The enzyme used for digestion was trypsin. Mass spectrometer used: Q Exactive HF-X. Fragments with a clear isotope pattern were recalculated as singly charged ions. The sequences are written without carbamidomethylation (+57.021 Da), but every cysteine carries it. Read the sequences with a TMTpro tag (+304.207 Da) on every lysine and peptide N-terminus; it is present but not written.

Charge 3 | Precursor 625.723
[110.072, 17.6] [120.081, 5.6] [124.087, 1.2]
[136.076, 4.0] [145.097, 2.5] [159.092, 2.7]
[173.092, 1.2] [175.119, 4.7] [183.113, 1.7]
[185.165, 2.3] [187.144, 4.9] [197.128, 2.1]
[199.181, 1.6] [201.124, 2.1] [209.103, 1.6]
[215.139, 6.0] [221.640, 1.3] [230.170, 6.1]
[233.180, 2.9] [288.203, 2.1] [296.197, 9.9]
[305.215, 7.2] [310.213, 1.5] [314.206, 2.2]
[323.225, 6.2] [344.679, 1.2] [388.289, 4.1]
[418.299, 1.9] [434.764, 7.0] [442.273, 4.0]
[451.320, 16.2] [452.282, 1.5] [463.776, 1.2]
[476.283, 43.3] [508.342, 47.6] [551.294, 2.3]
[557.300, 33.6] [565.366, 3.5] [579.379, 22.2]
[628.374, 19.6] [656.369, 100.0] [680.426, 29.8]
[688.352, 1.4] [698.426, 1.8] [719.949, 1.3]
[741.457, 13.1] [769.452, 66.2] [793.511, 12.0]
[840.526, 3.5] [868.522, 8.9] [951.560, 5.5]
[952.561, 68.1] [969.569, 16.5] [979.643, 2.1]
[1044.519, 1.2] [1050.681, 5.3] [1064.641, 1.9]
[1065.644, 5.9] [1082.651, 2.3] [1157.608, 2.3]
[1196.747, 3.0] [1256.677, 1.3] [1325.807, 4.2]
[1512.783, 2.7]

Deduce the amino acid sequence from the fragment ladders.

Precursor: m/z 625.723; charge: 3+; neutral mass: 1874.147 Da.

Stepping through the y ions from the C-terminus, beginning from water plus a proton (19.018):
y1 451.320: +432.302 = K(+304.21)
y2 508.342: +57.022 = G
y3 579.379: +71.037 = A
y4 680.426: +101.047 = T
y5 793.511: +113.085 = L/I
Subtracting the last y ion from MH+: 1081.64 = an unread stretch

Stepping through the b ions from the N-terminus, beginning from a proton (1.007):
b1 442.273: +441.266 = H with the terminal +304.21
b2 557.300: +115.027 = D
b3 656.369: +99.069 = V
b4 769.452: +113.083 = L/I
b5 868.522: +99.070 = V
b6 969.569: +101.047 = T
b7 1082.651: +113.082 = L/I

Matched peptide: HDVIVTIITAGK. Calculated mass: 1874.149 Da. Telling L from I takes more than these masses.

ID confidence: 99%
Assignments: b3+ at 656.369 | b4+ at 769.452 | y2+ at 508.342 | b6-H2O++ at 476.283 | b2+ at 557.300 | y4+ at 680.426 | y3+ at 579.379 | a3+ at 628.374 | immonium H at 110.072 | b6+ at 969.569 | y1+ at 451.320 | a4+ at 741.457 | y5+ at 793.511 | IVT-H2O internal at 296.197 | b5+ at 868.522 | tag ion at 305.215 | b5++ at 434.764 | TI internal at 215.139 | b6-H2O+ at 951.560 | TI-CO internal at 187.144 | b1+ at 442.273 | a5+ at 840.526 | TA-CO internal at 145.097 | b7+ at 1082.651 | IVT internal at 314.206 | TI-H2O internal at 197.128 | VT internal at 201.124 | b7-H2O+ at 1064.641 | VT-H2O internal at 183.113 | b1++ at 221.640 | TA internal at 173.092